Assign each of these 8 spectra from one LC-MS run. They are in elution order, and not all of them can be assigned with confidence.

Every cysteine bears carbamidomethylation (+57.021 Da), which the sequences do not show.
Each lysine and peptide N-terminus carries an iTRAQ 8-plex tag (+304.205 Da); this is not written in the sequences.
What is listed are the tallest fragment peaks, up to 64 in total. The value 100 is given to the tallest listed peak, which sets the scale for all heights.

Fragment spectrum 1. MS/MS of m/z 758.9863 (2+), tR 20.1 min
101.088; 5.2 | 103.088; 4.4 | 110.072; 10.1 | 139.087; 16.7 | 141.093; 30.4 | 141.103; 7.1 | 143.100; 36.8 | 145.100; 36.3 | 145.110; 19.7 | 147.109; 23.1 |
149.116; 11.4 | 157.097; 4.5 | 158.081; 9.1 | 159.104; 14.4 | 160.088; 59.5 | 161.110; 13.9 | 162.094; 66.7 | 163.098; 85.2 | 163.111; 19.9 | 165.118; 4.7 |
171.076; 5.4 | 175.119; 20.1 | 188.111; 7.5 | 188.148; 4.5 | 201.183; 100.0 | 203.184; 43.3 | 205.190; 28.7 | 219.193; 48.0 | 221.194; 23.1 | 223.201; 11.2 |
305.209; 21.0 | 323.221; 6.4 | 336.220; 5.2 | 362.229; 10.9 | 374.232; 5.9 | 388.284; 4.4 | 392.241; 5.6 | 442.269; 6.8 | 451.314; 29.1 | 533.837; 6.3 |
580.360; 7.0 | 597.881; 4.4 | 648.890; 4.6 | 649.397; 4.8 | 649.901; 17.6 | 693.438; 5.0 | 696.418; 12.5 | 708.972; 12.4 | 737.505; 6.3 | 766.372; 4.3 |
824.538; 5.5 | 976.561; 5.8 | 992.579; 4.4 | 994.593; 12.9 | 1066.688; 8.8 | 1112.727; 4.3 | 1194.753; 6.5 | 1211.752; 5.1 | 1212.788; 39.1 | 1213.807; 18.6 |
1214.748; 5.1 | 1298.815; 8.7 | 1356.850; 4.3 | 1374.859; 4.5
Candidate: no peptide assigned
Neutral mass: 1515.958 Da

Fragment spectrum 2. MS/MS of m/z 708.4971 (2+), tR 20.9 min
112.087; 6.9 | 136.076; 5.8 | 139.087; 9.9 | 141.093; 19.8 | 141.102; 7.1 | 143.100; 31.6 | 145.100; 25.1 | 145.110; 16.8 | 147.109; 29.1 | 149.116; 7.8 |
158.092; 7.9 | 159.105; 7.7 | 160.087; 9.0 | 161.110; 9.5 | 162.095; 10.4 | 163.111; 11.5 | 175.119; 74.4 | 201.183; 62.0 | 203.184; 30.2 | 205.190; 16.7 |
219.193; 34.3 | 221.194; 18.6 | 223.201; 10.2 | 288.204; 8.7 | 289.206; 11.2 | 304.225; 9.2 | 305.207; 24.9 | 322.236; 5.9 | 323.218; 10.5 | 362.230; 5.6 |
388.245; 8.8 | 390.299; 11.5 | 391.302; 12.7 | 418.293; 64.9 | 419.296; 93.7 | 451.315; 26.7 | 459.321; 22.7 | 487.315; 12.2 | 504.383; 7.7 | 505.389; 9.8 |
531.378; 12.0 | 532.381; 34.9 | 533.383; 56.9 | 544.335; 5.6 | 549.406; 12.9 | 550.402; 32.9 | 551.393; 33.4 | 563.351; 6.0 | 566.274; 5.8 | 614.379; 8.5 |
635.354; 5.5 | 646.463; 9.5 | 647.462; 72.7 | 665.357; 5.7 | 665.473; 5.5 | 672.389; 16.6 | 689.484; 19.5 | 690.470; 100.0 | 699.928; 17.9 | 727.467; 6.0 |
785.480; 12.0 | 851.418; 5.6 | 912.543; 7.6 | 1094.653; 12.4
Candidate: no confident match
Neutral mass: 1414.980 Da

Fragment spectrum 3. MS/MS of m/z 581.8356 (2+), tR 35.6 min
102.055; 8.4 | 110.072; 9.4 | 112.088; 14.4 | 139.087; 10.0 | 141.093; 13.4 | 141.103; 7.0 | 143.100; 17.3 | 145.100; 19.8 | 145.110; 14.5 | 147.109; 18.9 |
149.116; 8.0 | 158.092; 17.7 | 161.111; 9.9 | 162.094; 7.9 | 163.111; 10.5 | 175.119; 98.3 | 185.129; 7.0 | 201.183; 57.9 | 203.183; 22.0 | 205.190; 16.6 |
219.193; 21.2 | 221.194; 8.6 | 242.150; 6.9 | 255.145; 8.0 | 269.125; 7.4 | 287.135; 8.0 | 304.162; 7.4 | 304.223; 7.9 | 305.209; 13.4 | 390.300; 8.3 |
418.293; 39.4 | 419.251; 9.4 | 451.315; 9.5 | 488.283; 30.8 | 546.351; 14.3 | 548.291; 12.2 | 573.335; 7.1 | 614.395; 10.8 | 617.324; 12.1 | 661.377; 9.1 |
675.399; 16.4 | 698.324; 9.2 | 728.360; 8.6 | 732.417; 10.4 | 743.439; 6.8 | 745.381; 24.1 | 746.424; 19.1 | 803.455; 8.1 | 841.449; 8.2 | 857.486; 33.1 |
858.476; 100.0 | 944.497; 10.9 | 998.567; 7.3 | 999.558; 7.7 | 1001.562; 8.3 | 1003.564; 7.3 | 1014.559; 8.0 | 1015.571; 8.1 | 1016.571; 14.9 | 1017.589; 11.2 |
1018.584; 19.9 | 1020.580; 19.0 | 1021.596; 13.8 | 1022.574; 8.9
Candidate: LQEALER - 0.90
Elemental formula: C43[13C]7H87N14[15N]O16
Intensity explained: 32%
Bond coverage: 6 of 6
Neutral mass: 1161.657 Da
Fragment annotation:
102.055; 8.4 imm. E | 110.072; 9.4 ? | 112.088; 14.4 imm. R-NH3 | 139.087; 10.0 ? | 141.093; 13.4 ? | 141.103; 7.0 ? | 143.100; 17.3 ? | 145.100; 19.8 ? | 145.110; 14.5 ? | 147.109; 18.9 ? |
149.116; 8.0 ? | 158.092; 17.7 y1-NH3 | 161.111; 9.9 ? | 162.094; 7.9 ? | 163.111; 10.5 ? | 175.119; 98.3 y1 | 185.129; 7.0 ? | 201.183; 57.9 ? | 203.183; 22.0 ? | 205.190; 16.6 ? |
219.193; 21.2 ? | 221.194; 8.6 ? | 242.150; 6.9 ? | 255.145; 8.0 ? | 269.125; 7.4 ? | 287.135; 8.0 y2-NH3 | 304.162; 7.4 y2 | 304.223; 7.9 ? | 305.209; 13.4 ? | 390.300; 8.3 a1 |
418.293; 39.4 b1 | 419.251; 9.4 ? | 451.315; 9.5 ? | 488.283; 30.8 y4 | 546.351; 14.3 b2 | 548.291; 12.2 ? | 573.335; 7.1 parent-NH3²⁺ | 614.395; 10.8 ? | 617.324; 12.1 y5 | 661.377; 9.1 ? |
675.399; 16.4 b3 | 698.324; 9.2 ? | 728.360; 8.6 y6-NH3 | 732.417; 10.4 ? | 743.439; 6.8 ? | 745.381; 24.1 y6 | 746.424; 19.1 b4 | 803.455; 8.1 ? | 841.449; 8.2 ? | 857.486; 33.1 ? |
858.476; 100.0 ? | 944.497; 10.9 ? | 998.567; 7.3 ? | 999.558; 7.7 ? | 1001.562; 8.3 ? | 1003.564; 7.3 ? | 1014.559; 8.0 ? | 1015.571; 8.1 ? | 1016.571; 14.9 ? | 1017.589; 11.2 ? |
1018.584; 19.9 ? | 1020.580; 19.0 ? | 1021.596; 13.8 ? | 1022.574; 8.9 ?

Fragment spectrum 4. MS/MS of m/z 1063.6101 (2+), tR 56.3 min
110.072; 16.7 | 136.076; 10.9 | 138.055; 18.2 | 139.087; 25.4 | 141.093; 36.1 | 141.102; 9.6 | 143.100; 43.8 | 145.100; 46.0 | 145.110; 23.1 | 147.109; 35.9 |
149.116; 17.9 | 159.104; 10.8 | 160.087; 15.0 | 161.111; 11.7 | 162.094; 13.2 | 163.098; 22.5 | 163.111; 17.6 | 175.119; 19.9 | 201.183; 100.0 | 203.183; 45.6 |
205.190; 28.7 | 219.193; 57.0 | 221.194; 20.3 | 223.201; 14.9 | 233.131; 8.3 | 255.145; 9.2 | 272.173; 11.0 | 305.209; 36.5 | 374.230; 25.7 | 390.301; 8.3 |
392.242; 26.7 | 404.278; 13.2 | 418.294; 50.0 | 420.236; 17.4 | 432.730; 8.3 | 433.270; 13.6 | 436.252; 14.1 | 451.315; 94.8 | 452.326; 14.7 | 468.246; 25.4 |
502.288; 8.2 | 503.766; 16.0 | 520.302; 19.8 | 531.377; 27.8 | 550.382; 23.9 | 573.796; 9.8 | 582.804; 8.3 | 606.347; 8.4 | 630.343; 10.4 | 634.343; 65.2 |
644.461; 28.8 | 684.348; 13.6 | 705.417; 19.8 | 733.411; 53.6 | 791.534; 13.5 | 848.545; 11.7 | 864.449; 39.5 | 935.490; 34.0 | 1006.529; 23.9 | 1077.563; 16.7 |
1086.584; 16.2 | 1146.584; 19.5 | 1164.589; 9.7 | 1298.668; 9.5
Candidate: no peptide assigned
Neutral mass: 2125.206 Da

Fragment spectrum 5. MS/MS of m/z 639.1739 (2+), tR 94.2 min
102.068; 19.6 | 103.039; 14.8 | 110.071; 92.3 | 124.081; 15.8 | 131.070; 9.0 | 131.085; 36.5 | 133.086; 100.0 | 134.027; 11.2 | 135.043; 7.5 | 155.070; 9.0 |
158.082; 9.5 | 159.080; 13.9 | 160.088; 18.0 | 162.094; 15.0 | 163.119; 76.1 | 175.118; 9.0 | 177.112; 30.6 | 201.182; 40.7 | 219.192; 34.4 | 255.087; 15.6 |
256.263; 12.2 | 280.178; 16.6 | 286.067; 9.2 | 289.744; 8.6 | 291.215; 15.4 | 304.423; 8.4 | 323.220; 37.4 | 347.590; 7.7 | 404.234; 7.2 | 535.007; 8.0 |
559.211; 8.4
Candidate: unidentified
Neutral mass: 1276.333 Da

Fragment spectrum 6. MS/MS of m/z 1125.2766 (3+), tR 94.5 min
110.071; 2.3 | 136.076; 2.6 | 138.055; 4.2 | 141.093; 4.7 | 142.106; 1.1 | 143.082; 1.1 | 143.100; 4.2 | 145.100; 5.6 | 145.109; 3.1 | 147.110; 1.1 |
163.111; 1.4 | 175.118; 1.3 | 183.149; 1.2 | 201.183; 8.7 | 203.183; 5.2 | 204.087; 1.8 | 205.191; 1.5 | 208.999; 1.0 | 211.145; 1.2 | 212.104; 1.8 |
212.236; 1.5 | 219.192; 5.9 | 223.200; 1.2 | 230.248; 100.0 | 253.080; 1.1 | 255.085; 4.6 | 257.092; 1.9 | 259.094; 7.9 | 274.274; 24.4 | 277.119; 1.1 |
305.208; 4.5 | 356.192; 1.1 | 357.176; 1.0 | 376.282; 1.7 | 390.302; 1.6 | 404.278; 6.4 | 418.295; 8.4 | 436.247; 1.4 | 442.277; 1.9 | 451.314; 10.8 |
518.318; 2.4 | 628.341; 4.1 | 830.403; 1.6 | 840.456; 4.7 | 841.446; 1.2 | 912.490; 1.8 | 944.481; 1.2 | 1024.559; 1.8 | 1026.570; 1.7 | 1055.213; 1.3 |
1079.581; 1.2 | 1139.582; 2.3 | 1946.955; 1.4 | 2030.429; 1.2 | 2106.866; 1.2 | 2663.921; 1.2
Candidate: unknown
Neutral mass: 3372.808 Da

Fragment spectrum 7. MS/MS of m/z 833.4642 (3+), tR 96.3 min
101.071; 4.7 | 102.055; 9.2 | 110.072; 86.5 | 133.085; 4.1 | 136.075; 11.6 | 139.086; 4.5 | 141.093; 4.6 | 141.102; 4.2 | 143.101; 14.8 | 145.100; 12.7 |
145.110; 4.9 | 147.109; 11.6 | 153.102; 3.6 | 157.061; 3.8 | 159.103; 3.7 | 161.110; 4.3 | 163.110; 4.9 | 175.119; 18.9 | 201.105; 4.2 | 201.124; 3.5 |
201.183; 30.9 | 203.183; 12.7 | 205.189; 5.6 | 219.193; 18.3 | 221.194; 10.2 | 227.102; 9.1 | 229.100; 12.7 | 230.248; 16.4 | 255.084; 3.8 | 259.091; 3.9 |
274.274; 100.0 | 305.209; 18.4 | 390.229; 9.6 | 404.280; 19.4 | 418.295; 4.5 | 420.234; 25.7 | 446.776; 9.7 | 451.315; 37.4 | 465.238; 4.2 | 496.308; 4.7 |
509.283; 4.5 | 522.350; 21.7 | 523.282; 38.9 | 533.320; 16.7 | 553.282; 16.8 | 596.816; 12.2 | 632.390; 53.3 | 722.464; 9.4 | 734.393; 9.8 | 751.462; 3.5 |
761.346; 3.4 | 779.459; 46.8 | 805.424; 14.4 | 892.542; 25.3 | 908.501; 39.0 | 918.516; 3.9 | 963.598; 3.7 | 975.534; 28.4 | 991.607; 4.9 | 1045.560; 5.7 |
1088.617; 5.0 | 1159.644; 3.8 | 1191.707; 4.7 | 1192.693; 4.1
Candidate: IDFVLVWEEDLKLDR - 0.60
Neutral mass: 2497.371 Da
Fragment annotation:
101.071; 4.7 ? | 102.055; 9.2 imm. E | 110.072; 86.5 ? | 133.085; 4.1 ? | 136.075; 11.6 ? | 139.086; 4.5 ? | 141.093; 4.6 ? | 141.102; 4.2 ? | 143.101; 14.8 ? | 145.100; 12.7 ? |
145.110; 4.9 ? | 147.109; 11.6 ? | 153.102; 3.6 ? | 157.061; 3.8 ? | 159.103; 3.7 ? | 161.110; 4.3 ? | 163.110; 4.9 ? | 175.119; 18.9 y1 | 201.105; 4.2 ? | 201.124; 3.5 ? |
201.183; 30.9 ? | 203.183; 12.7 ? | 205.189; 5.6 ? | 219.193; 18.3 ? | 221.194; 10.2 ? | 227.102; 9.1 ? | 229.100; 12.7 ? | 230.248; 16.4 ? | 255.084; 3.8 ? | 259.091; 3.9 ? |
274.274; 100.0 ? | 305.209; 18.4 cleaved tag | 390.229; 9.6 ? | 404.280; 19.4 ? | 418.295; 4.5 b1 | 420.234; 25.7 ? | 446.776; 9.7 ? | 451.315; 37.4 ? | 465.238; 4.2 ? | 496.308; 4.7 ? |
509.283; 4.5 ? | 522.350; 21.7 ? | 523.282; 38.9 ? | 533.320; 16.7 b2 | 553.282; 16.8 ? | 596.816; 12.2 ? | 632.390; 53.3 ? | 722.464; 9.4 ? | 734.393; 9.8 ? | 751.462; 3.5 a4 |
761.346; 3.4 ? | 779.459; 46.8 b4 | 805.424; 14.4 ? | 892.542; 25.3 b5 | 908.501; 39.0 ? | 918.516; 3.9 ? | 963.598; 3.7 ? | 975.534; 28.4 ? | 991.607; 4.9 b6 | 1045.560; 5.7 ? |
1088.617; 5.0 ? | 1159.644; 3.8 ? | 1191.707; 4.7 ? | 1192.693; 4.1 y7

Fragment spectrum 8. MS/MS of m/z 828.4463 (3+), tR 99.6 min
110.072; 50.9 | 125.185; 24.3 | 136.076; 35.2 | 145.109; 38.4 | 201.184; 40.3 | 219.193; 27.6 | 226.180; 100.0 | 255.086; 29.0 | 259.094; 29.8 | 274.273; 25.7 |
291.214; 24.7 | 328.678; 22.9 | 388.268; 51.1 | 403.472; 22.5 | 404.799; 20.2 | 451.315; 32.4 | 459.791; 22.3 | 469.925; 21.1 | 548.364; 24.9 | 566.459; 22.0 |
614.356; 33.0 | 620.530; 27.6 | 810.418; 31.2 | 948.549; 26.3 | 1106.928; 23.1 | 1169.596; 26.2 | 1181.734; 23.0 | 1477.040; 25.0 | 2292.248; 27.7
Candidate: unassigned
Neutral mass: 2482.317 Da

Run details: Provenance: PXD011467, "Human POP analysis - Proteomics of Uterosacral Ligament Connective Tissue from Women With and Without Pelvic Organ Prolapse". The sample is from Homo sapiens. Recorded for this sample: material: uterosacral ligament connective tissue. Proteolysis: trypsin. Recorded on Q Exactive.